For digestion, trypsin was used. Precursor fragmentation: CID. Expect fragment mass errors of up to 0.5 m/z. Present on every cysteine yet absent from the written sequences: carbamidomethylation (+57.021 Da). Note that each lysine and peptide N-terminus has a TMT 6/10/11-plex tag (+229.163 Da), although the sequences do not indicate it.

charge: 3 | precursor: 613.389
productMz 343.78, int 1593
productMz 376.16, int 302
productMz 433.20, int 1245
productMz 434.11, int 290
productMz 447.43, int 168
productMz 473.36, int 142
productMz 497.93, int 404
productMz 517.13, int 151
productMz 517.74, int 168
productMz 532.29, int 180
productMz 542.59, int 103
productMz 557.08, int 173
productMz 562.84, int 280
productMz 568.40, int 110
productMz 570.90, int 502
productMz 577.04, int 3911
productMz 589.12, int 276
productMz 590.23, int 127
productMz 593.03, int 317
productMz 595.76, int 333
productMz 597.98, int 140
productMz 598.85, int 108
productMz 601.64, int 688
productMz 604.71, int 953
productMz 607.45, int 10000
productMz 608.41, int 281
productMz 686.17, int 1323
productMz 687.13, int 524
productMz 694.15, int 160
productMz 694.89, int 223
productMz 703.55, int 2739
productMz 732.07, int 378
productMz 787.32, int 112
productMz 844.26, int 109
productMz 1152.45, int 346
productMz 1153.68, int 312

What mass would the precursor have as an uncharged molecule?
It comes to 1837.145 Da, via (m/z − 1.00728) × 3.

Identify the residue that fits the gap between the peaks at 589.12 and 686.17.
Peak-to-peak difference 97.05; matches proline (P), residue mass 97.05.

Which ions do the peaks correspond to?
376.16: y(1)+; 433.20: y(2)+; 589.12: y(4)+; 686.17: y(5)+; 343.78: y(5)++; 497.93: b(7)++; 1152.45: b(9)+; 577.04: b(9)++; 703.55: b(12)++; 732.07: b(13)++; 607.45: parent-H2O+++; 434.11: y(2)+ isotope; 590.23: y(4)+ isotope; 687.13: y(5)+ isotope

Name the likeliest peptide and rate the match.
1. LPNILLTGTPGVGK [99%]